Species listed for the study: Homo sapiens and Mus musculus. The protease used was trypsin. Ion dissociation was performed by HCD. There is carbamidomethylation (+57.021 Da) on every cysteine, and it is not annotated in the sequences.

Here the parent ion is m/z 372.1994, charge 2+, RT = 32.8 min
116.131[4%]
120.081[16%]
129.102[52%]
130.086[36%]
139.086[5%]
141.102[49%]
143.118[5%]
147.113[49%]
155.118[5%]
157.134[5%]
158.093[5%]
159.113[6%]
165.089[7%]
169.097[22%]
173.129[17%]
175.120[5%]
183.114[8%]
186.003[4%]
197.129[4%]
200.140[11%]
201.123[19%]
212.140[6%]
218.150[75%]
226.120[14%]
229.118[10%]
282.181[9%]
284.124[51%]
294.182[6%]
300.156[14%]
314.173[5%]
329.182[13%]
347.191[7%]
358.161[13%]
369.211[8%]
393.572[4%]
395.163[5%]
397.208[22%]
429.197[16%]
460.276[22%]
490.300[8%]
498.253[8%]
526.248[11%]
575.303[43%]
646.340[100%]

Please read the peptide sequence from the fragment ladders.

The precursor at m/z 372.1994 with charge 2+ has a neutral mass of 742.384 Da.

Start at 19.018 (water plus a proton) and follow the y series from the C-terminus:
y1 147.113: +128.095 = K
y2 218.150: +71.037 = A
y3 347.191: +129.041 = E
y4 460.276: +113.085 = L/I
y5 575.303: +115.027 = D
y6 646.340: +71.037 = A
From the last y ion to the intact peptide (MH+): 97.05 = P

b ladder, read from the N-terminal end, beginning with a proton (1.007):
b2 169.097: +168.090 = possibly A + P (order not shown)
b3 284.124: +115.027 = D
b4 397.208: +113.084 = L/I
b5 526.248: +129.040 = E
Gap from the last b ion to MH+ - H2O: 199.13 = possibly A + K (order not shown)

The matched peptide reads PADLEAK and has a calculated mass of 742.386 Da. Telling L from I takes more than these masses.

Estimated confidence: almost certain
Peaks accounted for: 147.113: y1 | 218.150: y2 | 347.191: y3 | 460.276: y4 | 575.303: y5 | 646.340: y6 | 169.097: b2 | 284.124: b3 | 397.208: b4 | 526.248: b5 | 129.102: y1-H2O | 130.086: y1-NH3 | 200.140: y2-H2O | 201.123: y2-NH3 | 329.182: y3-H2O | 141.102: a2 | 369.211: a4 | 498.253: a5 | 229.118: int. DL | 300.156: int. ADL | 314.173: int. LEA | 358.161: int. DLE | 429.197: int. ADLE